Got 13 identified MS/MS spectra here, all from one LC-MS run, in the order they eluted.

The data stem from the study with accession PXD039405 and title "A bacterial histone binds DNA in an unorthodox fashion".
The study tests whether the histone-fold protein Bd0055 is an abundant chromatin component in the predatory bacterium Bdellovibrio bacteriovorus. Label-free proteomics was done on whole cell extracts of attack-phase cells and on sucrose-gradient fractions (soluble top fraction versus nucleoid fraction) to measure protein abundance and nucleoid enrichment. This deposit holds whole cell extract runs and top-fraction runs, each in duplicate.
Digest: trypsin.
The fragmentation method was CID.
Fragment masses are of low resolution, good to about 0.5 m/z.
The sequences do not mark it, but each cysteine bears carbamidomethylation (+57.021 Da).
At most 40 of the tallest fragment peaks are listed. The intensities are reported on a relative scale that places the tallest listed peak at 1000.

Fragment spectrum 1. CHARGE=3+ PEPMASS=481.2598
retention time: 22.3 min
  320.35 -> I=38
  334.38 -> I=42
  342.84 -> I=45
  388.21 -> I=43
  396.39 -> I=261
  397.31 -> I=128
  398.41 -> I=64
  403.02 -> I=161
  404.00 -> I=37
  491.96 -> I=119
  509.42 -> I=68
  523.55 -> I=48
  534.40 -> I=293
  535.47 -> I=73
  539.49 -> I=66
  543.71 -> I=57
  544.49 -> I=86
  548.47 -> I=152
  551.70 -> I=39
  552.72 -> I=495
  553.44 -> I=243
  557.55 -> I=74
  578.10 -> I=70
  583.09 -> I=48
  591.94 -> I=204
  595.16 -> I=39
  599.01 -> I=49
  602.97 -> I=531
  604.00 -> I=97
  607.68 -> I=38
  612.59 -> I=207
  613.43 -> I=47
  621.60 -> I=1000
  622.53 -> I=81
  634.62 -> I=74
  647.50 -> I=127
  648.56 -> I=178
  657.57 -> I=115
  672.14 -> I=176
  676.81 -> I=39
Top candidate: VTHSNQQIHHIK
Match confidence: 0.99
Elemental formula: C62H100N22O18
Calculated monoisotopic mass: 1440.7586 Da
Intensity explained: 49%
Cleavages seen: 8 of 11
Order not fixed by the main ion series: N5-Q7
Ion assignments:
  534.40 y4
  647.50 y5
  509.42 y8^2+
  552.72 y9^2+
  621.60 y10^2+
  672.14 y11^2+
  591.94 b10^2+
  648.56 b11^2+
  612.59 y10-H2O^2+
  535.47 y4 M+1

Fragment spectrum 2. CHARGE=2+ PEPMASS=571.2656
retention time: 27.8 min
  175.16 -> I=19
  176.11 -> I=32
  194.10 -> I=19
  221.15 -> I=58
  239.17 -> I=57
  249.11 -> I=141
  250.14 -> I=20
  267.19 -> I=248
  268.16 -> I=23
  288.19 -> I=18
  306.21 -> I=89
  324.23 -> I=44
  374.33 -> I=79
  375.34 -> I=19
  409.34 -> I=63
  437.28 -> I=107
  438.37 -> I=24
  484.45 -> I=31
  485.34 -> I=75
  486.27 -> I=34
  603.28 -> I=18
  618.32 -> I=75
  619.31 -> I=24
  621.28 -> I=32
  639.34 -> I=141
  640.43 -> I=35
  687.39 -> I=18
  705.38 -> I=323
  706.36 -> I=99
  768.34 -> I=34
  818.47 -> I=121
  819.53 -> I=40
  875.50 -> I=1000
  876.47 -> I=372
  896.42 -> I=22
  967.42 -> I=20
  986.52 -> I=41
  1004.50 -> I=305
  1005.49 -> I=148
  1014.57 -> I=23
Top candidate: HEGLSDEQAR
Match confidence: 0.99
Elemental formula: C45H72N16O19
Calculated monoisotopic mass: 1140.5160 Da
Intensity explained: 93%
Cleavages seen: 9 of 9
Order not fixed by the main ion series: none
Ion assignments:
  175.16 y1
  374.33 y3
  618.32 y5
  705.38 y6
  818.47 y7
  875.50 y8
  1004.50 y9
  267.19 b2
  324.23 b3
  437.28 b4
  639.34 b6
  768.34 b7
  896.42 b8
  967.42 b9
  485.34 y4-H2O
  687.39 y6-H2O
  986.52 y9-H2O
  249.11 b2-H2O
  306.21 b3-H2O
  621.28 b6-H2O
  239.17 a2
  409.34 a4
  375.34 y3 M+1
  619.31 y5 M+1
  640.43 b6 M+1
  706.36 y6 M+1
  819.53 y7 M+1
  876.47 y8 M+1
  1005.49 y9 M+1

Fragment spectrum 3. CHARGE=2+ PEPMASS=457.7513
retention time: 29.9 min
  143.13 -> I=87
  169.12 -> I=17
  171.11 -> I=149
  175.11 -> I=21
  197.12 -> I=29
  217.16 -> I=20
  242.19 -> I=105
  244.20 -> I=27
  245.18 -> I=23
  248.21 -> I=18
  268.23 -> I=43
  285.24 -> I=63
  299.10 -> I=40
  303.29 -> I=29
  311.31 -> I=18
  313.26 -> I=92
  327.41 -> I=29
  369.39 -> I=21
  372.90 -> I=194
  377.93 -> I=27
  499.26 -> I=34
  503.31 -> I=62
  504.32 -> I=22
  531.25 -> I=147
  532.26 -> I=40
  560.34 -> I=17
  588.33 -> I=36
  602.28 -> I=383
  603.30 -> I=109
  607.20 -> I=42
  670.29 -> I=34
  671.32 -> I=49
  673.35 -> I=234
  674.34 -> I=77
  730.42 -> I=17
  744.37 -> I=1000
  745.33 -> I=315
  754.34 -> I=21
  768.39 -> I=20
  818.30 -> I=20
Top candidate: AVAAADPATK
Match confidence: 0.99
Elemental formula: C39H67N11O14
Calculated monoisotopic mass: 913.4869 Da
Intensity explained: 82%
Cleavages seen: 7 of 9
Order not fixed by the main ion series: A1-V2, P7-A8
Ion assignments:
  248.21 y2
  531.25 y5
  602.28 y6
  673.35 y7
  744.37 y8
  372.90 y8^2+
  171.11 b2
  242.19 b3
  313.26 b4
  499.26 b6
  768.39 b9
  143.13 a2
  285.24 a4
  532.26 y5 M+1
  603.30 y6 M+1
  674.34 y7 M+1
  745.33 y8 M+1

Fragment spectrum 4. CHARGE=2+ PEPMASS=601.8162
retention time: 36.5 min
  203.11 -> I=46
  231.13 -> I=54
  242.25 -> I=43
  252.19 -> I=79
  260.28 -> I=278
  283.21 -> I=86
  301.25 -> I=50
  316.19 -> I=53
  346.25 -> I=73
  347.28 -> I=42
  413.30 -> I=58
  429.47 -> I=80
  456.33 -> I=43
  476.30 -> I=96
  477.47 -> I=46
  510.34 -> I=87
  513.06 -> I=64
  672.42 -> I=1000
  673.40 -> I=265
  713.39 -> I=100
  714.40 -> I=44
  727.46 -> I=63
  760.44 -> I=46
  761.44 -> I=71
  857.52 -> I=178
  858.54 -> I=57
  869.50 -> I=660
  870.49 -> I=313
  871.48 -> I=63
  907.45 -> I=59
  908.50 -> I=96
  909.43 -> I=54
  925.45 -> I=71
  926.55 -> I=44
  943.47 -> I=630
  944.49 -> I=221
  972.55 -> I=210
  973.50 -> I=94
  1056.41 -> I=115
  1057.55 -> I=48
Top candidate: TEDGKPVTDLK
Match confidence: 0.99
Elemental formula: C51H87N13O20
Calculated monoisotopic mass: 1201.6190 Da
Intensity explained: 63%
Cleavages seen: 6 of 10
Order not fixed by the main ion series: T1-E2, G4-K5, P6-V7, T8-D9
Ion assignments:
  260.28 y2
  476.30 y4
  672.42 y6
  857.52 y8
  429.47 y8^2+
  972.55 y9
  231.13 b2
  346.25 b3
  727.46 b7
  943.47 b9
  1056.41 b10
  242.25 y2-H2O
  925.45 b9-H2O
  203.11 a2
  673.40 y6 M+1
  858.54 y8 M+1
  944.49 b9 M+1
  973.50 y9 M+1
  1057.55 b10 M+1

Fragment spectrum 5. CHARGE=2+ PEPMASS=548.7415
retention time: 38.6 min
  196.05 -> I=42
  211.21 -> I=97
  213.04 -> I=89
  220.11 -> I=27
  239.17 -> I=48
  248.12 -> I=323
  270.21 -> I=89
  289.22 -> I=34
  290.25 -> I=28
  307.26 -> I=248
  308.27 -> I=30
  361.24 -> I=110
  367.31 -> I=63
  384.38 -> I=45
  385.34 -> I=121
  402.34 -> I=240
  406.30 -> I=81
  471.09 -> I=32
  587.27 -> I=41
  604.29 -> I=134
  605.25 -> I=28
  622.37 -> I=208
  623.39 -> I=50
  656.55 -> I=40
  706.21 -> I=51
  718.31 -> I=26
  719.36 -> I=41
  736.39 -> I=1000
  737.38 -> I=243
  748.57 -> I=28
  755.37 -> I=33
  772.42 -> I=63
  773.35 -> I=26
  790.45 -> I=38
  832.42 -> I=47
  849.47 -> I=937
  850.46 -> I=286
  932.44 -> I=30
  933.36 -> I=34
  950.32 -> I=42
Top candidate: SCINESVCK
Match confidence: 0.99
Elemental formula: C42H73N13O17S2
Calculated monoisotopic mass: 1095.4689 Da
Intensity explained: 78%
Cleavages seen: 7 of 8
Order not fixed by the main ion series: S1-C2
Ion assignments:
  307.26 y2
  406.30 y3
  622.37 y5
  736.39 y6
  849.47 y7
  248.12 b2
  361.24 b3
  604.29 b5
  790.45 b7
  950.32 b8
  289.22 y2-H2O
  718.31 y6-H2O
  719.36 y6-NH3
  832.42 y7-NH3
  587.27 b5-NH3
  772.42 b7-H2O
  932.44 b8-H2O
  933.36 b8-NH3
  220.11 a2
  623.39 y5 M+1
  737.38 y6 M+1
  850.46 y7 M+1

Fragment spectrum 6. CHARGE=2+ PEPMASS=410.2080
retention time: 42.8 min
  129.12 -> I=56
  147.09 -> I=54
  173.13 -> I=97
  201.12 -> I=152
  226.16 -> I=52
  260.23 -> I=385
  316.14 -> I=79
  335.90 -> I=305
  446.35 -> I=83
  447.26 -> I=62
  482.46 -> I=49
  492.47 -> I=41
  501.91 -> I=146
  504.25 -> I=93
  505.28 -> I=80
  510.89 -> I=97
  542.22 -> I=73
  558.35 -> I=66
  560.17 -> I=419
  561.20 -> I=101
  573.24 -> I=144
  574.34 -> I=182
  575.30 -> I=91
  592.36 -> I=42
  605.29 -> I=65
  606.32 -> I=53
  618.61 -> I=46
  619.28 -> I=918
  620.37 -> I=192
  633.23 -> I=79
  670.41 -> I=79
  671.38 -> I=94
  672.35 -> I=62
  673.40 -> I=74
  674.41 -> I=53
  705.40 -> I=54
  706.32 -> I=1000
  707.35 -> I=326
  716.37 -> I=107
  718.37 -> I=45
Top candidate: ISDEDLK
Match confidence: 0.99
Elemental formula: C34H58N8O15
Calculated monoisotopic mass: 818.4022 Da
Intensity explained: 65%
Cleavages seen: 5 of 6
Order not fixed by the main ion series: E4-D5
Ion assignments:
  147.09 y1
  260.23 y2
  504.25 y4
  619.28 y5
  706.32 y6
  201.12 b2
  316.14 b3
  560.17 b5
  673.40 b6
  129.12 y1-H2O
  542.22 b5-H2O
  173.13 a2
  561.20 b5 M+1
  620.37 y5 M+1
  707.35 y6 M+1

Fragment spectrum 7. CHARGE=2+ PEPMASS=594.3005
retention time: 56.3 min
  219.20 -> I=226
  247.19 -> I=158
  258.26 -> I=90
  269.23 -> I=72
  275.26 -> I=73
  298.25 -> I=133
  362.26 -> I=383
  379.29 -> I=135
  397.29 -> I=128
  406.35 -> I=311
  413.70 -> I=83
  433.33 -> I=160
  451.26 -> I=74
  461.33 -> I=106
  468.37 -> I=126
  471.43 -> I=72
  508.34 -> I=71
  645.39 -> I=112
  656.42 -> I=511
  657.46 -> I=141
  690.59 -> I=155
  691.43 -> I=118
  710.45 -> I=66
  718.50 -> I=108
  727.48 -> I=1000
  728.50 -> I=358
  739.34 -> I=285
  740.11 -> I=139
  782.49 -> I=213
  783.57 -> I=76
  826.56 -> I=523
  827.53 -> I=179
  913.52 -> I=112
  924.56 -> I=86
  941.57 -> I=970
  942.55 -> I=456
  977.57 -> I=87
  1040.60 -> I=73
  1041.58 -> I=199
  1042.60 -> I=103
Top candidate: M[Oxidation]VDVALHMQK
Match confidence: 0.99
Elemental formula: C50H86N14O15S2
Calculated monoisotopic mass: 1186.5839 Da
Intensity explained: 80%
Cleavages seen: 9 of 9
Order not fixed by the main ion series: none
Ion assignments:
  275.26 y2
  406.35 y3
  656.42 y5
  727.48 y6
  826.56 y7
  941.57 y8
  471.43 y8^2+
  1040.60 y9
  247.19 b2
  362.26 b3
  461.33 b4
  645.39 b6
  782.49 b7
  913.52 b8
  1041.58 b9
  258.26 y2-NH3
  710.45 y6-NH3
  924.56 y8-NH3
  219.20 a2
  433.33 a4
  657.46 y5 M+1
  728.50 y6 M+1
  783.57 b7 M+1
  827.53 y7 M+1
  942.55 y8 M+1
  1042.60 b9 M+1

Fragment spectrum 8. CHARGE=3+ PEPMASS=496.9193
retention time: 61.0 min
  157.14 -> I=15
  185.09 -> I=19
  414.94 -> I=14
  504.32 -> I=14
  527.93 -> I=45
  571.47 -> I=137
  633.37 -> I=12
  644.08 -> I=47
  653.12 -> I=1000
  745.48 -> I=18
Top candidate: ALYSGHQVEEISR
Match confidence: 0.90
Elemental formula: C64H101N19O22
Calculated monoisotopic mass: 1487.7369 Da
Intensity explained: 96%
Cleavages seen: 5 of 12
Order not fixed by the main ion series: A1-L2, G5-V8, E10-R13
Ion assignments:
  504.32 y4
  633.37 y5
  527.93 y9^2+
  571.47 y10^2+
  653.12 y11^2+
  185.09 b2
  644.08 y11-H2O^2+

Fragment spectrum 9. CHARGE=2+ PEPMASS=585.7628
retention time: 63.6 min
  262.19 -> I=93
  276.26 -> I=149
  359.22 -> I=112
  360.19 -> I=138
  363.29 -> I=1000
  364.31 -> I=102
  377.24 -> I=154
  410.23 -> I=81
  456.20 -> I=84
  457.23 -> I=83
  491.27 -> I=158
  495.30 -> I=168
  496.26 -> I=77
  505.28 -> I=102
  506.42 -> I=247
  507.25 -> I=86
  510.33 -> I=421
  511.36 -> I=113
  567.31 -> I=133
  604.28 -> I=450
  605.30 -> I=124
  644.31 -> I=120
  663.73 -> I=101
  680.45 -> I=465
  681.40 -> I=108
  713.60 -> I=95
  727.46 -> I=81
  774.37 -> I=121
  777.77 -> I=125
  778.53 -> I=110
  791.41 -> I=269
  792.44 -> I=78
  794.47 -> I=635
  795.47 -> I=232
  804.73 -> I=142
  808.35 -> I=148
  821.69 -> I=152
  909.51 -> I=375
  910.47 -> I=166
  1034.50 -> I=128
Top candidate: M[Oxidation]NDNLGFSTR
Match confidence: 0.99
Elemental formula: C47H75N15O18S
Calculated monoisotopic mass: 1169.5135 Da
Intensity explained: 74%
Cleavages seen: 7 of 9
Order not fixed by the main ion series: M1-N2, T9-R10
Ion assignments:
  276.26 y2
  363.29 y3
  510.33 y4
  567.31 y5
  680.45 y6
  794.47 y7
  909.51 y8
  262.19 b2
  377.24 b3
  491.27 b4
  604.28 b5
  808.35 b7
  359.22 b3-H2O
  360.19 b3-NH3
  644.31 b6-NH3
  791.41 b7-NH3
  364.31 y3 M+1
  511.36 y4 M+1
  605.30 b5 M+1
  681.40 y6 M+1
  792.44 b7-NH3 M+1
  795.47 y7 M+1
  910.47 y8 M+1

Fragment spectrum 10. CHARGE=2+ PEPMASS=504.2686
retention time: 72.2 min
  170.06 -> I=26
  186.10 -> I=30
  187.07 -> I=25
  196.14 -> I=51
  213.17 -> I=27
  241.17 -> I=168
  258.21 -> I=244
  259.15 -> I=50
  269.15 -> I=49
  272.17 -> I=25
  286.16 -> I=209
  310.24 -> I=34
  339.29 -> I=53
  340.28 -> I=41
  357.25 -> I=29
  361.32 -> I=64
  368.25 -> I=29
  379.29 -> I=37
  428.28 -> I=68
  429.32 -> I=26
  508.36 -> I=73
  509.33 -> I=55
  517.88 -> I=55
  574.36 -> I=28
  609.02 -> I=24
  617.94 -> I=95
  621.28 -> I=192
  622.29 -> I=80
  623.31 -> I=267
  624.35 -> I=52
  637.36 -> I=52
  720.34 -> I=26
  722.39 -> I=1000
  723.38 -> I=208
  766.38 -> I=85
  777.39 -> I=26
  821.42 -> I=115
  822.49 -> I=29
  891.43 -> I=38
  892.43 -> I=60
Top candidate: WVVNAQYK
Match confidence: 0.99
Elemental formula: C48H70N12O12
Calculated monoisotopic mass: 1006.5236 Da
Intensity explained: 58%
Cleavages seen: 4 of 7
Order not fixed by the main ion series: N4-Q6, Y7-K8
Ion assignments:
  310.24 y2
  623.31 y5
  722.39 y6
  821.42 y7
  286.16 b2
  269.15 b2-NH3
  258.21 a2
  357.25 a3
  624.35 y5 M+1
  723.38 y6 M+1
  822.49 y7 M+1

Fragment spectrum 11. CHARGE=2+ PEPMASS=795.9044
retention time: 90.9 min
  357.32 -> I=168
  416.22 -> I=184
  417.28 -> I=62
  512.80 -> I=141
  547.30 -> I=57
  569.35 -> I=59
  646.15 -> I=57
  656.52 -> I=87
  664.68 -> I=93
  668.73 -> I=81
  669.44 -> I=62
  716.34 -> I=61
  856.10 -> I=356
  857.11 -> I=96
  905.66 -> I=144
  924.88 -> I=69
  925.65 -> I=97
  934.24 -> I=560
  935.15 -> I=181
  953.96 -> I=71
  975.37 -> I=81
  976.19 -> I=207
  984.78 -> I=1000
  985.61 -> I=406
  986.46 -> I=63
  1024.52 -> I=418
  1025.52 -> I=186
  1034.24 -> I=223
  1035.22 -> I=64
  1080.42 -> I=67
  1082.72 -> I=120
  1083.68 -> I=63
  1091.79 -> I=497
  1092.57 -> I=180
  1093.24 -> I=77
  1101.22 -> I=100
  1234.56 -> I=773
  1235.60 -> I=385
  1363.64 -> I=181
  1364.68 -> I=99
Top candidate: VKEPLPDEYELMK
Match confidence: 0.90
Elemental formula: C72H115N15O23S
Calculated monoisotopic mass: 1589.8011 Da
Intensity explained: 32%
Cleavages seen: 5 of 12
Order not fixed by the main ion series: V1-K2, D7-K13
Ion assignments:
  1024.52 y8
  512.80 y8^2+
  569.35 y9^2+
  1234.56 y10
  1363.64 y11
  357.32 b3
  664.68 b6
  1025.52 y8 M+1
  1235.60 y10 M+1
  1364.68 y11 M+1

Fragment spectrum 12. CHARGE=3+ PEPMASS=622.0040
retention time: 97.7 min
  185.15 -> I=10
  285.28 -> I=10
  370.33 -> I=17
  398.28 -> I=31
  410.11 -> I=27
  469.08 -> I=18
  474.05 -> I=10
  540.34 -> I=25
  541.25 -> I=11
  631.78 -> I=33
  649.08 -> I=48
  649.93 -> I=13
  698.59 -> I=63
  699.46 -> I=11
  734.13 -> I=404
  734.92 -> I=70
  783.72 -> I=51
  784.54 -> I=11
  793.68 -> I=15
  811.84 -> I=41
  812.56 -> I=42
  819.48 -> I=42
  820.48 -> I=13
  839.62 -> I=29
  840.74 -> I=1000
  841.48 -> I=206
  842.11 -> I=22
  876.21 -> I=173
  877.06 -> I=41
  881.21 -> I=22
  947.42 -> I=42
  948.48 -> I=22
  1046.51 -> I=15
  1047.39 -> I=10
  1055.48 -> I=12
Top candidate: LAGGVAVIHVGAPSEVEMK
Match confidence: 0.99
Elemental formula: C82H138N22O25S
Calculated monoisotopic mass: 1862.9924 Da
Intensity explained: 76%
Cleavages seen: 10 of 18
Order not fixed by the main ion series: I8-H9, G11-A12, P13-K19
Ion assignments:
  819.48 y7
  947.42 y9
  1046.51 y10
  649.08 y12^2+
  698.59 y13^2+
  734.13 y14^2+
  783.72 y15^2+
  811.84 y16^2+
  840.74 y17^2+
  876.21 y18^2+
  185.15 b2
  398.28 b5
  540.34 a7
  820.48 y7 M+1
  948.48 y9 M+1
  1047.39 y10 M+1

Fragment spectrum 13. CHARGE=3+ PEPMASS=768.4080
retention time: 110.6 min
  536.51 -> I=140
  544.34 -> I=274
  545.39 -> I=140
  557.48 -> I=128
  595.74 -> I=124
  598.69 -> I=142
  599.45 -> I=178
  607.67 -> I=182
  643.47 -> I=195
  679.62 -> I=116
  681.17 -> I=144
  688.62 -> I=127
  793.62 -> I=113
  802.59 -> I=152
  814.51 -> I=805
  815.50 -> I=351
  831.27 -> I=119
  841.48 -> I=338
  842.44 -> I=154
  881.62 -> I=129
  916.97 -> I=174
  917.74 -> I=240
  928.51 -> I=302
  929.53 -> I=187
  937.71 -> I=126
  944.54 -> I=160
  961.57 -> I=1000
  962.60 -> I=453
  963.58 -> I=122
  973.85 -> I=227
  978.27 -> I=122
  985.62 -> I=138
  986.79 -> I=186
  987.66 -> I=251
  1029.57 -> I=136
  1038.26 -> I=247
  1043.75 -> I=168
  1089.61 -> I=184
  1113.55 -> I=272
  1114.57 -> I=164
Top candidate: LDEIDRVSGQTQFNGVNVLAK
Match confidence: 0.99
Elemental formula: C99H163N29O34
Calculated monoisotopic mass: 2302.1917 Da
Intensity explained: 72%
Cleavages seen: 15 of 20
Order not fixed by the main ion series: L1-D2, D5-V7, V18-L19, A20-K21
Ion assignments:
  544.34 y5
  643.47 y6
  814.51 y8
  961.57 y9
  1089.61 y10
  688.62 y13^2+
  916.97 y17^2+
  973.85 y18^2+
  1038.26 y19^2+
  841.48 b7
  928.51 b8
  985.62 b9
  1113.55 b10
  557.48 b10^2+
  802.59 b14^2+
  831.27 b15^2+
  937.71 b17^2+
  1043.75 b19^2+
  944.54 y9-NH3
  815.50 y8 M+1
  842.44 b7 M+1
  929.53 b8 M+1
  962.60 y9 M+1
  1114.57 b10 M+1